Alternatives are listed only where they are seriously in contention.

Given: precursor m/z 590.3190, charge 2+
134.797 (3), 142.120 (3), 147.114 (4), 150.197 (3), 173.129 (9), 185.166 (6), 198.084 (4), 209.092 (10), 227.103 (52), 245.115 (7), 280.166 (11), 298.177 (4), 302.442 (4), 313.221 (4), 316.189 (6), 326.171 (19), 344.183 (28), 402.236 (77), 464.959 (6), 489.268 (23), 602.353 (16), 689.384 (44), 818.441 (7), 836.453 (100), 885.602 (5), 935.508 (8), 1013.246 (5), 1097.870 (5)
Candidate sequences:
1. [Acetyl]-TTVFSLSPGTK (prob. 99%)
Matched intensity: 84%
Species: Homo sapiens
Neutral mass: 1178.623 Da
Peak annotations:
y1	147.114
y4	402.236
y5	489.268
y6	602.353
y7	689.384
y8	836.453
b2	245.115
b3	344.183
y8-H2O	818.441
b2-H2O	227.103
b3-H2O	326.171
a3	316.189
int(LSP-H2O)	280.166
int(LSP)	298.177

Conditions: The sample was sourced from Homo sapiens. Fragmentation used: HCD.